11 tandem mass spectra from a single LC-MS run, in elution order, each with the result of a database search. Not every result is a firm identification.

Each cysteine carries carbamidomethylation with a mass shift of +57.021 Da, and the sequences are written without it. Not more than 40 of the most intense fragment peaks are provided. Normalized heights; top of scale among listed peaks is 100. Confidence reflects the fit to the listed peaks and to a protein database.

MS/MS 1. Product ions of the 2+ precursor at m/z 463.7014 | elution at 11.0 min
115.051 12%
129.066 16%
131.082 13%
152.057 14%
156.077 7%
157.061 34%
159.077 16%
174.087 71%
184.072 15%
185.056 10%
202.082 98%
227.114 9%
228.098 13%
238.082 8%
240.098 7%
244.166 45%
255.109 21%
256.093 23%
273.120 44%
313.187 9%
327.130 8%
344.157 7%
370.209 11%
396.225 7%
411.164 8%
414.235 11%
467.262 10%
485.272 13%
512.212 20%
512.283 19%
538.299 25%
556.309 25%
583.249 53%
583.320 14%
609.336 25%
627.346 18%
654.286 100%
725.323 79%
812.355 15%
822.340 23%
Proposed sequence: NSAAATS(ph)PK
Certainty: secure
Identified fragments:
m/z 131.082: internal-SA-CO
m/z 159.077: internal-SA
m/z 174.087: a2
m/z 184.072: b2-H2O
m/z 185.056: b2-NH3
m/z 202.082: b2
m/z 244.166: y2
m/z 255.109: b3-H2O
m/z 256.093: b3-NH3
m/z 273.120: b3
m/z 313.187: y3-H3PO4
m/z 327.130: b4-NH3
m/z 344.157: b4
m/z 411.164: y3
m/z 414.235: y4-H3PO4
m/z 485.272: y5-H3PO4
m/z 512.212: y4
m/z 556.309: y6-H3PO4
m/z 583.249: y5
m/z 627.346: y7-H3PO4
m/z 654.286: y6
m/z 725.323: y7
m/z 812.355: y8

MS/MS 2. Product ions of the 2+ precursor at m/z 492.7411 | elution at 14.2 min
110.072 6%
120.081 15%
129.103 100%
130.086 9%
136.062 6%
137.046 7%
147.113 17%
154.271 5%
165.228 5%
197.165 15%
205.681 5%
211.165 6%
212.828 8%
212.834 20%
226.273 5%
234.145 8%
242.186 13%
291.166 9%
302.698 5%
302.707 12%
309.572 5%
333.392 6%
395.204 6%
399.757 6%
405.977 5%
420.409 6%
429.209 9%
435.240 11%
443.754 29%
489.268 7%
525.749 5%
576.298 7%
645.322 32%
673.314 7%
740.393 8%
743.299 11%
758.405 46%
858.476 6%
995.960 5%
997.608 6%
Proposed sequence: KIS(ph)SPTGSK
Certainty: probable
Runners-up: KISS(ph)PTGSK [outside chance]
The site of the modification is ambiguous.
Identified fragments for the leading candidate:
m/z 129.103: y1-H2O
m/z 130.086: y1-NH3
m/z 147.113: y1
m/z 234.145: y2
m/z 242.186: b2
m/z 291.166: y3
m/z 443.754: p-H3PO4++
m/z 489.268: y5
m/z 576.298: y6
m/z 645.322: y7-H3PO4
m/z 740.393: b8-H3PO4
m/z 743.299: y7
m/z 758.405: y8-H3PO4

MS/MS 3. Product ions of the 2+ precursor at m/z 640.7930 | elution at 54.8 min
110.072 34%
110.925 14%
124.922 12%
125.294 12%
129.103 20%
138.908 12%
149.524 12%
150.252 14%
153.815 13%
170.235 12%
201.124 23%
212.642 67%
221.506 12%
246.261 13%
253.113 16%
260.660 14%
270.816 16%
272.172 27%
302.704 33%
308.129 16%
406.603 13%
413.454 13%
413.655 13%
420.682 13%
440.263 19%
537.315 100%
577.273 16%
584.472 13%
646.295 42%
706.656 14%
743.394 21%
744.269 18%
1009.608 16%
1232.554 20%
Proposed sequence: (pyro)-QLTNHS(ph)PPAPR
Certainty: secure
Identified fragments:
m/z 110.072: immonium H
m/z 272.172: y2
m/z 440.263: y4
m/z 537.315: y5
m/z 577.273: b5
m/z 646.295: b6-H3PO4
m/z 743.394: y7-H3PO4
m/z 744.269: b6

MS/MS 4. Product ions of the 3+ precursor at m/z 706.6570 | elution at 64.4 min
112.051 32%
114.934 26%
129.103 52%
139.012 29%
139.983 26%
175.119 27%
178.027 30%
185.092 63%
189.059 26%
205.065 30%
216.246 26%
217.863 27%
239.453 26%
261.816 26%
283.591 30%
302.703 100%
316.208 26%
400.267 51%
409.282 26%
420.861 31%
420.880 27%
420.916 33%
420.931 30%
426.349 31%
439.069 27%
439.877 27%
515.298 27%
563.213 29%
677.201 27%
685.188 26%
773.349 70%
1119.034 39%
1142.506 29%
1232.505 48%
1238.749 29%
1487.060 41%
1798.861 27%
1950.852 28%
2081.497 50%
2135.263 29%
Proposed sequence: M(ox)GPSSSPIPSPSPS(ph)PTDPKR
Certainty: outside chance
Runners-up: M(ox)GPSSSPIPSPS(ph)PSPTDPKR [outside chance]; M(ox)GPSSSPIPS(ph)PSPSPTDPKR [outside chance]; M(ox)GPSSSPIPSPSPSPT(ph)DPKR [outside chance]
The site of the modification is ambiguous.
Identified fragments for the leading candidate:
m/z 175.119: y1
m/z 205.065: b2
m/z 400.267: y3
m/z 515.298: y4
m/z 563.213: b6
m/z 773.349: b8
m/z 1798.861: y17-H2O

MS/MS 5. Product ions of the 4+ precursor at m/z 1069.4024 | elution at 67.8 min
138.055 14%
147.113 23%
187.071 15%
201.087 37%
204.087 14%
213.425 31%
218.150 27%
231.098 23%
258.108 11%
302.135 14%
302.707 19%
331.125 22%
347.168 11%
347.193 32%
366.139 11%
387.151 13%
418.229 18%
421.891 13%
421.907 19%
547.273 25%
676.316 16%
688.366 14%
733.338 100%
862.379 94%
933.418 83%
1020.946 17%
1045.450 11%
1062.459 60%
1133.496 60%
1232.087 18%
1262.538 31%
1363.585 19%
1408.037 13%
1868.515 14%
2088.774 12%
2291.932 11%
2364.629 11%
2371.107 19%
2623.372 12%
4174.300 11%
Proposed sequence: SDQAEEGGS(ph)EKEGS(ph)SEKEEGEQEEGETEAEAEGEEAEAK
Certainty: outside chance
Runners-up: SDQAEEGGS(ph)EKEGSS(ph)EKEEGEQEEGETEAEAEGEEAEAK [outside chance]; SDQAEEGGSEKEGS(ph)S(ph)EKEEGEQEEGETEAEAEGEEAEAK [outside chance]
The site of the modification is ambiguous.
Identified fragments for the leading candidate:
m/z 147.113: y1
m/z 187.071: internal-EG
m/z 201.087: internal-AE
m/z 218.150: y2
m/z 231.098: internal-ET
m/z 258.108: internal-EQ
m/z 302.135: internal-TEA
m/z 331.125: b3
m/z 347.193: y3
m/z 387.151: internal-EQE
m/z 418.229: y4
m/z 547.273: y5
m/z 676.316: y6
m/z 733.338: y7
m/z 862.379: y8
m/z 933.418: y9
m/z 1062.459: y10
m/z 1133.496: y11
m/z 1262.538: y12
m/z 1363.585: y13

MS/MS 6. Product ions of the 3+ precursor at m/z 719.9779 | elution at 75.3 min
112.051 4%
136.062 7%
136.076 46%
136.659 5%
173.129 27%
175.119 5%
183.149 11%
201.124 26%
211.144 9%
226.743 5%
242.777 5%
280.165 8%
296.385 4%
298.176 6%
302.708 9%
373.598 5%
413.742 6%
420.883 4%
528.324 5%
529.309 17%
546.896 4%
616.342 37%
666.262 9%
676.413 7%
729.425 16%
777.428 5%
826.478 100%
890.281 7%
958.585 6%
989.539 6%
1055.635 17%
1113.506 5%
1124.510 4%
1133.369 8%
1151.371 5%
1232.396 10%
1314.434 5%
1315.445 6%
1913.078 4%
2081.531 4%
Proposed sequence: SRSS(ph)S(ph)VGSSSSYPISPAVSR
Certainty: outside chance
Runners-up: SRS(ph)SS(ph)VGSSSSYPISPAVSR [outside chance]; SRS(ph)S(ph)SVGSSSSYPISPAVSR [outside chance]; S(ph)RSSS(ph)VGSSSSYPISPAVSR [outside chance]
The site of the modification is ambiguous.
Identified fragments for the leading candidate:
m/z 136.076: immonium Y
m/z 173.129: internal-IS-CO
m/z 175.119: y1
m/z 183.149: internal-PI-CO
m/z 201.124: internal-IS
m/z 211.144: internal-PI
m/z 280.165: internal-PIS-H2O
m/z 298.176: internal-PIS
m/z 413.742: y8++
m/z 529.309: y5
m/z 616.342: y6
m/z 666.262: b6-H3PO4
m/z 729.425: y7
m/z 826.478: y8
m/z 890.281: b8-H2O
m/z 989.539: y9
m/z 1151.371: b11-H2O
m/z 1314.434: b12-H2O
m/z 1315.445: b12-H2O iso1

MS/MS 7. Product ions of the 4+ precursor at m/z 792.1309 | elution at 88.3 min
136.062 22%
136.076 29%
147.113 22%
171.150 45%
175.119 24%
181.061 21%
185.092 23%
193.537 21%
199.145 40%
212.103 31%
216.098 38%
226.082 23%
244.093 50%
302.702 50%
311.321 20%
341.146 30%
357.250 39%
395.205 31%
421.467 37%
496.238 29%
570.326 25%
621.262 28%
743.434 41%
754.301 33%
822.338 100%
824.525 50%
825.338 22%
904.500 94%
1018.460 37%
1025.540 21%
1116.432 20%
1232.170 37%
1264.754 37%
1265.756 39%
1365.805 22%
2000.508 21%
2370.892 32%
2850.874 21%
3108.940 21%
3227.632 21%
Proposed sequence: VTNHEDGS(ph)PVNEPNETTPLTEPEKLPLK
Certainty: favoured
Runners-up: VT(ph)NHEDGSPVNEPNETTPLTEPEKLPLK [outside chance]
The site of the modification is ambiguous.
Identified fragments for the leading candidate:
m/z 147.113: y1
m/z 341.146: internal-NEP
m/z 357.250: y3
m/z 822.338: b8-H3PO4
m/z 824.525: y7
m/z 1018.460: b10-H3PO4
m/z 1025.540: y18++
m/z 1116.432: b10
m/z 1264.754: y11
m/z 1265.756: y11 iso1
m/z 1365.805: y12

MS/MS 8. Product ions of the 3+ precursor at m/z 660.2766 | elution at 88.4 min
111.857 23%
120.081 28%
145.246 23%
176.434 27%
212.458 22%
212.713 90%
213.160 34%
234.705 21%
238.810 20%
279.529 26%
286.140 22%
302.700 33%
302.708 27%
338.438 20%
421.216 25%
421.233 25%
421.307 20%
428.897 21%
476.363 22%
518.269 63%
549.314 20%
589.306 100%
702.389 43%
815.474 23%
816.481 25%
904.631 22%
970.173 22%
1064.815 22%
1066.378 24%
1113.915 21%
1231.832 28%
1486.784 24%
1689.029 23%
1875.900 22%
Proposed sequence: T(ph)S(ph)VQTEDDQLIAGQSAR
Certainty: uncertain
Runners-up: TS(ph)VQT(ph)EDDQLIAGQSAR [outside chance]; T(ph)SVQT(ph)EDDQLIAGQSAR [outside chance]
The site of the modification is ambiguous.
Identified fragments for the leading candidate:
m/z 518.269: y5
m/z 589.306: y6
m/z 702.389: y7
m/z 815.474: y8
m/z 1066.378: b9-H3PO4

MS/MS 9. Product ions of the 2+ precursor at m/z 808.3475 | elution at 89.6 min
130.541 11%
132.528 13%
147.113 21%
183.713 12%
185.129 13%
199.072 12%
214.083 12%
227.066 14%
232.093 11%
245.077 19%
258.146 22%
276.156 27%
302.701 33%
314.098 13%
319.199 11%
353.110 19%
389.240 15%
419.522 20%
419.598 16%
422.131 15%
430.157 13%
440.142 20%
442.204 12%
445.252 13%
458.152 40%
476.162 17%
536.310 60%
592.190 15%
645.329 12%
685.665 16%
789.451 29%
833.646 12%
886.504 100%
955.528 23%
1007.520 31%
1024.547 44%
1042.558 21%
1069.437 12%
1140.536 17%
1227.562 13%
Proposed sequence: EDSGSSS(ph)PPGVFLEK
Certainty: secure
Identified fragments:
m/z 147.113: y1
m/z 214.083: internal-SGS-H2O
m/z 227.066: b2-H2O
m/z 232.093: internal-SGS
m/z 245.077: b2
m/z 258.146: y2-H2O
m/z 276.156: y2
m/z 314.098: b3-H2O
m/z 389.240: y3
m/z 458.152: b5-H2O
m/z 476.162: b5
m/z 536.310: y4
m/z 789.451: y7
m/z 886.504: y8
m/z 955.528: y9-H3PO4
m/z 1042.558: y10-H3PO4
m/z 1140.536: y10
m/z 1227.562: y11

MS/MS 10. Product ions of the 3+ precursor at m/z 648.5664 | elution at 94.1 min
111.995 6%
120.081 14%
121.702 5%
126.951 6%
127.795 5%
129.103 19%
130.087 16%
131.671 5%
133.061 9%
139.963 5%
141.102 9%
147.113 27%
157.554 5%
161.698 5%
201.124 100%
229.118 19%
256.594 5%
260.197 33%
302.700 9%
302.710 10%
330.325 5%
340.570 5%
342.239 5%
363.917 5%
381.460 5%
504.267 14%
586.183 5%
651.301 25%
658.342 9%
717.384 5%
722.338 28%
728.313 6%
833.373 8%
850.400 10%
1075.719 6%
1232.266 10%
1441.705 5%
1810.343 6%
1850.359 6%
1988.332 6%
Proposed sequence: DIGS(ph)ES(ph)TEDQAM(ox)EDIK
Certainty: uncertain
Runners-up: DIGSES(ph)T(ph)EDQAM(ox)EDIK [outside chance]; DIGS(ph)EST(ph)EDQAM(ox)EDIK [outside chance]
The site of the modification is ambiguous.
Identified fragments for the leading candidate:
m/z 129.103: y1-H2O
m/z 130.087: y1-NH3
m/z 147.113: y1
m/z 201.124: a2
m/z 229.118: b2
m/z 260.197: y2
m/z 504.267: y4
m/z 651.301: y5
m/z 658.342: y6-CH4SO
m/z 722.338: y6
m/z 833.373: y7-NH3
m/z 850.400: y7

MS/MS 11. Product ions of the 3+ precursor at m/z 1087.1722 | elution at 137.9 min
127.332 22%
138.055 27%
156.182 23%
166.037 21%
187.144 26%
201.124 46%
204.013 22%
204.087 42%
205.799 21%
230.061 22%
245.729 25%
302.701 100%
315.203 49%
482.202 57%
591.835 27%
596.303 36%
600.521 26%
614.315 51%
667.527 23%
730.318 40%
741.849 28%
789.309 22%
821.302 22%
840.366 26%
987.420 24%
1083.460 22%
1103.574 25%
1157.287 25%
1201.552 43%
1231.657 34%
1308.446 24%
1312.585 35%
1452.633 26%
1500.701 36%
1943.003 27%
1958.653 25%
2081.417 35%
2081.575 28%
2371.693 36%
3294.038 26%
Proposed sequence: SLVQDAPLSDCTETIEGLELTEQTFS(ph)PAK
Certainty: probable
Identified fragments:
m/z 201.124: b2
m/z 315.203: y3
m/z 482.202: y4
m/z 596.303: b6-H2O
m/z 614.315: b6
m/z 730.318: y6
m/z 741.849: y13-H2O++
m/z 840.366: y7-H2O
m/z 987.420: y8
m/z 1103.574: y10-H3PO4
m/z 1201.552: y10
m/z 1312.585: y11-H2O
m/z 1500.701: y13

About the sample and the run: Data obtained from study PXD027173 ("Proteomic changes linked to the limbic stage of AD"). Species sampled: Homo sapiens. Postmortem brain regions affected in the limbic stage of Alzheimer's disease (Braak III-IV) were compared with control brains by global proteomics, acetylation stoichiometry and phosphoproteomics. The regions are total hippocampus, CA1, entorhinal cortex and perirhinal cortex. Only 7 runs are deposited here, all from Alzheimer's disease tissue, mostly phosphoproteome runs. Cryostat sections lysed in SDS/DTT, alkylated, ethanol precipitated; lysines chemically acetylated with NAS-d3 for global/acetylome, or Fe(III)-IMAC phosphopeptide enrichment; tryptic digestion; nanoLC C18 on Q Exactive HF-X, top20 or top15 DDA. Sample details: material: brain tissue, CA1 field of hippocampus; clinical group: Alzheimer's disease (Braak stage III-IV); extract: Fe(III)-IMAC phosphopeptide enrichment. Enzyme used for proteolysis: trypsin. Fragmentation technique: HCD.